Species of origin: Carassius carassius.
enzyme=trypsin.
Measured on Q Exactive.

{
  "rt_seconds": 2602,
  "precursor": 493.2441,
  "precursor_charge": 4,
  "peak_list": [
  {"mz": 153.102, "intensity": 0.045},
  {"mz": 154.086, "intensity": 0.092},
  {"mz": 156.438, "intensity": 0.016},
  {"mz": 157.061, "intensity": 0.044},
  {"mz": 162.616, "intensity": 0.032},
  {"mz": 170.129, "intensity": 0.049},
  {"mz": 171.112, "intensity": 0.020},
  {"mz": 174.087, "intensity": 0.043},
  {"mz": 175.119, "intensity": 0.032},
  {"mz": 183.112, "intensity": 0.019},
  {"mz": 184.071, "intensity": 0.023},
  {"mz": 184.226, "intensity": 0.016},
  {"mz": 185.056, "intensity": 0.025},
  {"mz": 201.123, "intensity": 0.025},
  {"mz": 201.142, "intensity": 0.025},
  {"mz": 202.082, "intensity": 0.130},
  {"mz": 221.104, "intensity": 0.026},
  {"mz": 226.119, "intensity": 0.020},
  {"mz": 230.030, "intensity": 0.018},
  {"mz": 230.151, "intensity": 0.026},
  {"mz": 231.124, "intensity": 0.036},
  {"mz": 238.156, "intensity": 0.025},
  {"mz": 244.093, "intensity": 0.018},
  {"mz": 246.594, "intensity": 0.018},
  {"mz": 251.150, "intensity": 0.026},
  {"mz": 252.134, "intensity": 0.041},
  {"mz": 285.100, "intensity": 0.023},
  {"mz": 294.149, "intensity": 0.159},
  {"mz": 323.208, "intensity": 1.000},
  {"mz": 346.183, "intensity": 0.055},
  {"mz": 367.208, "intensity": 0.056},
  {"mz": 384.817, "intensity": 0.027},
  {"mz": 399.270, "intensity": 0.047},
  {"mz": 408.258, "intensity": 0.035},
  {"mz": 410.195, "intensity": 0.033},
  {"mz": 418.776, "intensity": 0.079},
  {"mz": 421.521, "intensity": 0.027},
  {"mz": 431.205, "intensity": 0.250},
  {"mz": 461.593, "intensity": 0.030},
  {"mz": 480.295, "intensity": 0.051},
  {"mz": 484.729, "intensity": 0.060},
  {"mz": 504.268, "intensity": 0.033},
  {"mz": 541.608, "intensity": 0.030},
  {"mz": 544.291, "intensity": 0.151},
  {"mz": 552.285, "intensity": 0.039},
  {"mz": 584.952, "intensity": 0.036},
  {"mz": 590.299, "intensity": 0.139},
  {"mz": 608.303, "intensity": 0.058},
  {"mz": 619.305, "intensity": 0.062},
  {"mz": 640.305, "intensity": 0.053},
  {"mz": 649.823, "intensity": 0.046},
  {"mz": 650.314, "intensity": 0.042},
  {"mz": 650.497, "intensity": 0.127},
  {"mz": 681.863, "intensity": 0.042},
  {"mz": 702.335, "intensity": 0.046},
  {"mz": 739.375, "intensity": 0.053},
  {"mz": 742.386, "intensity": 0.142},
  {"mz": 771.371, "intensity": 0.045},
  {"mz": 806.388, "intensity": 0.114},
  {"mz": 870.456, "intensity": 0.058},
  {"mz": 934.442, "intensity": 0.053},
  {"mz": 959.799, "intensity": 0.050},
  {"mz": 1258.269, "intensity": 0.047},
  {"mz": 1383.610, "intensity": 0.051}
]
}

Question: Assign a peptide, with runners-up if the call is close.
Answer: NSNLDKHNLQDFIHM(ox)K
ID confidence: confident

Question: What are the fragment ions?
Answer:
431.205 → y3
294.149 → y2
544.291 → y4
742.386 → y6-CH4SO
590.299 → y14^3+
202.082 → b2
806.388 → y6
619.305 → y15^3+
367.208 → y3-CH4SO
346.183 → y5^2+
934.442 → y7
640.305 → b11^2+
480.295 → y4-CH4SO
649.823 → y10^2+
771.371 → y12^2+
174.087 → a2
552.285 → y13^3+
231.124 → y5^3+
230.151 → y2-CH4SO
185.056 → b2-NH3
184.071 → b2-H2O